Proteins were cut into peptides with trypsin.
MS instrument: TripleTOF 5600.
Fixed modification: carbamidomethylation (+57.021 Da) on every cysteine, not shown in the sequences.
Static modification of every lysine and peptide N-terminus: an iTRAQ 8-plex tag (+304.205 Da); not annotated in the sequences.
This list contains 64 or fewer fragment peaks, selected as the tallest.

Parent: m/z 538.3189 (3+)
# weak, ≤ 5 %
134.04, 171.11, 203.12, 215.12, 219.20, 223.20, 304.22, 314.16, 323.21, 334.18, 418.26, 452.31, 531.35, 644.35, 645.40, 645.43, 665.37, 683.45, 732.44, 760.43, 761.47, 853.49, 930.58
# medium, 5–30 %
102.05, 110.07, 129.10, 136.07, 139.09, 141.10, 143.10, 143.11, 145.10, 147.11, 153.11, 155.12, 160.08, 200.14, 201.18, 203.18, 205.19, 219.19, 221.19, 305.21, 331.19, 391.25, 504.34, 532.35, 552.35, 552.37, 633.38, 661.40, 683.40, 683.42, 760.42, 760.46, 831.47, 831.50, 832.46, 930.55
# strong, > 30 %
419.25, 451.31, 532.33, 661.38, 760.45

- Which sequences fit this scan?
  #1 NIEVAVMTK, 99%

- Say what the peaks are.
  451.31 is y1, 552.37 is y2, 683.40 is y3, 853.49 is y5, 419.25 is b1, 532.33 is b2, 661.38 is b3, 760.45 is b4, 831.47 is b5, 930.55 is b6, 418.26 is y5-H2O 2+, 644.35 is b3-NH3, 391.25 is a1, 504.34 is a2, 633.38 is a3, 102.05 is imm. E, 305.21 is intact tag